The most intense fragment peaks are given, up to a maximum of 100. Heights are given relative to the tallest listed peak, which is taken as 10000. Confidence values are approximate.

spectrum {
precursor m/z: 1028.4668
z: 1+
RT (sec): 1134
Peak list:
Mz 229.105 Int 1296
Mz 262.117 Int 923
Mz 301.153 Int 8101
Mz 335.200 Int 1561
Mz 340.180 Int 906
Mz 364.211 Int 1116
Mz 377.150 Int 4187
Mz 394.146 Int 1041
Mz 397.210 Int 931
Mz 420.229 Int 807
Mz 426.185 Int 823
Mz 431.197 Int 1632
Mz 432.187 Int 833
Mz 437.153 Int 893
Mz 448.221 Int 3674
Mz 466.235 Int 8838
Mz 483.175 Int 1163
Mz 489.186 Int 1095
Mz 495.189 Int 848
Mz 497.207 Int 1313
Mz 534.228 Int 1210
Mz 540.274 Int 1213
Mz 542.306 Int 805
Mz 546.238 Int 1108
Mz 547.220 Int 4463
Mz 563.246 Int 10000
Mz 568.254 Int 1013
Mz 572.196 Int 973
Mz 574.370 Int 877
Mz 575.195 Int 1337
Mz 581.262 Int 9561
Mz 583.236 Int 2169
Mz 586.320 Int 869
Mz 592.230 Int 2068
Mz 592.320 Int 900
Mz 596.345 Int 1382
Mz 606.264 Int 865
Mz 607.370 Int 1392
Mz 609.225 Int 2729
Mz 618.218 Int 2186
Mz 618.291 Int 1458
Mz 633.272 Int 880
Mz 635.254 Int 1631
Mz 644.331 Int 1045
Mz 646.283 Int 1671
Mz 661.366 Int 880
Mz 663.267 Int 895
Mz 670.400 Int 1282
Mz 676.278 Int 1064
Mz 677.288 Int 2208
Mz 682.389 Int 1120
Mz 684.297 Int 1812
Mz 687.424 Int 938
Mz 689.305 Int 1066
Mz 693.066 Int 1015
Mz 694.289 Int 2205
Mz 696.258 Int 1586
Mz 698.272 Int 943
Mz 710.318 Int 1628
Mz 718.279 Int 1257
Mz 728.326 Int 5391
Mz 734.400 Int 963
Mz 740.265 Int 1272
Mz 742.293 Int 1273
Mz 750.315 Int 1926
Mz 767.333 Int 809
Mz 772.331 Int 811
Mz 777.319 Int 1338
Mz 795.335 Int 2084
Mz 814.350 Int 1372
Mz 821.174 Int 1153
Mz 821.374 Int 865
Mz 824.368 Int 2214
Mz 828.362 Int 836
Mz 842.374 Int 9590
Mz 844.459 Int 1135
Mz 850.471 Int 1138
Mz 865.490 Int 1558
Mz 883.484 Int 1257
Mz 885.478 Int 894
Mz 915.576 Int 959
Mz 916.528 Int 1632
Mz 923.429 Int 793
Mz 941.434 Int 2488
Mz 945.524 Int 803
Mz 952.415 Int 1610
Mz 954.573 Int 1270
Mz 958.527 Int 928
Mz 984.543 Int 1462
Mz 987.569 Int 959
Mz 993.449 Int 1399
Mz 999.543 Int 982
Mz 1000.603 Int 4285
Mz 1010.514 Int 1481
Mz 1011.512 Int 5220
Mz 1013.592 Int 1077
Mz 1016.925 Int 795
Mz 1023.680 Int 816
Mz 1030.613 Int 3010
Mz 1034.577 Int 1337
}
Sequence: SVNFDMTSK [almost certain, 99%]
Error: -4.8 ppm | Share of listed intensity explained: 43% | Organism: Homo sapiens | Precursor neutral mass: 1027.460 Da
Fragment assignments:
301.153,b3
335.200,y3
377.150,internal NFD
394.146,internal FDM
420.229,a4
431.197,b4-17
448.221,b4
466.235,y4
495.189,internal FDMT
563.246,b5
581.262,y5
676.278,b6-18
694.289,b6
710.318,y6-18
728.326,y6
767.333,a7
777.319,b7-18
795.335,b7
824.368,y7-18
842.374,y7
923.429,y8-18
941.434,y8

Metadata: The sample material stems from Homo sapiens. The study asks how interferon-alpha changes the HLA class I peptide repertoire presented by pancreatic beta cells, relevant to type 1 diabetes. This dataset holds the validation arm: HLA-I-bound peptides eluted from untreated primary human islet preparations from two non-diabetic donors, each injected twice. Experimental condition: material: pancreatic islets; clinical group: non-diabetic donor; treatment: none (untreated); extract: HLA class I-bound peptides (W6/32 immunoprecipitation). The peptides under study were measured in the absence of a protease digestion step. Acquisition was done on timsTOF SCP.